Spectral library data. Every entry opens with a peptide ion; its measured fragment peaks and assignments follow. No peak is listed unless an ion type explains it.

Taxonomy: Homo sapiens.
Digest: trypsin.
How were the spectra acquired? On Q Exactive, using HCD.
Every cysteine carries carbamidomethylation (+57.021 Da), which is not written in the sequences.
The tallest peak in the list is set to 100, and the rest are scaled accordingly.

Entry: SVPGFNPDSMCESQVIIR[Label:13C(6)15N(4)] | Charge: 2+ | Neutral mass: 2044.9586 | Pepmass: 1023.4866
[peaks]
120.081 <31> "F immonium";
155.081 <61> "int(PG)";
159.112 <23> "a2";
185.127 <35> "y1";
187.107 <6> "b2";
212.104 <7> "int(NP)";
262.117 <6> "int(FN)";
298.210 <10> "y2";
300.118 <7> "int(PDS)";
302.149 <42> "int(PGF)";
411.295 <20> "y3";
416.191 <83> "int(PGFN)";
510.362 <6> "y4";
628.271 <10> "int(PGFNPD)";
722.836 <22> "y12²⁺";
725.451 <31> "y6";
921.923 <8> "y16-NH3²⁺";
930.432 <80> "y16²⁺";
1014.524 <38> "y8";
1145.556 <24> "y9";
1232.584 <40> "y10";
1347.627 <11> "y11";
1426.659 <7> "y12-H2O";
1444.678 <100> "y12";
1558.705 <8> "y13"
$$$$
ID confidence: almost certain, 99%

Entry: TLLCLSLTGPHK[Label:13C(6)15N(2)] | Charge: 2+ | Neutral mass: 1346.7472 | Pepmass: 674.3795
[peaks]
110.072 <19> "H immonium";
133.043 <5> "C(cam) immonium";
137.116 <18> "y1-H2O";
155.127 <9> "y1";
159.077 <3> "int(TG)";
173.128 <5> "int(LS-CO)";
187.144 <100> "a2";
197.129 <3> "b2-H2O";
199.180 <14> "int(LL-CO)";
201.123 <4> "int(LS)";
215.139 <58> "b2";
227.174 <4> "int(LL)";
246.127 <12> "int(LC-CO)";
274.121 <20> "int(LC)";
292.187 <4> "y2";
328.224 <3> "b3";
361.151 <3> "int(CLS)";
371.230 <3> "y3-H2O";
389.238 <10> "y3";
446.258 <15> "y4";
547.305 <15> "y5";
567.313 <3> "y10²⁺";
660.388 <5> "y6";
747.422 <29> "y7";
860.503 <24> "y8";
1020.530 <29> "y9";
1133.627 <22> "y10"
$$$$
ID confidence: almost certain, 99%